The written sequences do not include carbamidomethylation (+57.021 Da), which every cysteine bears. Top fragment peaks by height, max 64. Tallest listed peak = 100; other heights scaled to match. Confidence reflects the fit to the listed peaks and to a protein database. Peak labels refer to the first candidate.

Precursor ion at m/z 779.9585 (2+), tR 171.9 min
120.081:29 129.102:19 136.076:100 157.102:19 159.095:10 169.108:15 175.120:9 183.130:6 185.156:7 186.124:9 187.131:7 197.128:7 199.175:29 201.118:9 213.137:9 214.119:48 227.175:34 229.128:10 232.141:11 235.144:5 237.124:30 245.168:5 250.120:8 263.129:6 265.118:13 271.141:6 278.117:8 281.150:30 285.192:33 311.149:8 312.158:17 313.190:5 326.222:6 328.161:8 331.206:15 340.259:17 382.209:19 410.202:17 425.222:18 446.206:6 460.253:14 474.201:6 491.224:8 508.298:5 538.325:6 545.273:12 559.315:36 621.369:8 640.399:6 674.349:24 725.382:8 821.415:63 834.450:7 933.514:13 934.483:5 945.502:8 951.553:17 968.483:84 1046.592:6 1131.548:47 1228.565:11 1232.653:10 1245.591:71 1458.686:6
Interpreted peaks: 281.150 -> y2+ +YV; 227.175 -> b2+ +LL; 340.259 -> b3+ +I; 640.399 -> b6+ +VSN; 951.553 -> b9+ +PVD; 136.076 -> imm. Y
Sequences that fit:
* LLIVSNPVDILTYV, 50%
* LIIVSNPVDILTYV, 20%
* none of these, 30%
Mass alone cannot separate the I and L versions.
Measured neutral mass: 1557.902 Da

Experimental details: Derived from Homo sapiens. Proteins were digested with trypsin. The peptides were measured on Q Exactive.